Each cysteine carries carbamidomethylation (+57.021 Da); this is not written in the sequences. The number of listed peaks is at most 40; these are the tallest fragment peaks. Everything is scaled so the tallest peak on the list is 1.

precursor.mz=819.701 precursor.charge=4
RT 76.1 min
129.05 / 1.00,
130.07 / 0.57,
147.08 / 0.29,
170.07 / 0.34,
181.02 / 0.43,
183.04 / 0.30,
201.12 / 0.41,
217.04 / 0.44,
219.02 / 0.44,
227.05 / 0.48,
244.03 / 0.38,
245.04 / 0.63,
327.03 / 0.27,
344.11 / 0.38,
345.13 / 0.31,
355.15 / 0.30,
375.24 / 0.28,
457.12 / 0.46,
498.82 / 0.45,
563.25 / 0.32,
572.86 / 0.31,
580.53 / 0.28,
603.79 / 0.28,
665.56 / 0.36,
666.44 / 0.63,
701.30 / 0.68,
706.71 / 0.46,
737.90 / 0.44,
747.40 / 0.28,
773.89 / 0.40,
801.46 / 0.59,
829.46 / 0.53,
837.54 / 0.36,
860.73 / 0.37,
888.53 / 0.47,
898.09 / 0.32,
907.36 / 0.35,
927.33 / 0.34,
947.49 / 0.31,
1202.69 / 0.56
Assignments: y1-18 = 129.05, y1 = 147.08, a2 = 217.04, b2-18 = 227.05, b2 = 245.04, b3-17 = 327.03, b3 = 344.11, b4 = 457.12, y6 = 701.30, y13^2 = 773.89, b14^2 = 801.46, y7 = 829.46, b8 = 927.33, y10 = 1202.69
Peptide matches: {"(+42.01)-TTVLVKNEESLVFVQTDKPIYKPEQTVK": "uncertain, 40%"}
Neutral mass: 3274.775 Da

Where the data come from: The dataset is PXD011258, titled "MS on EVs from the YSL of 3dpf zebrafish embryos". Sample organism: Danio rerio. Enzyme used for proteolysis: trypsin. Acquired on LTQ Orbitrap with HCD. The fragment scans are low resolution (about ±0.5 m/z).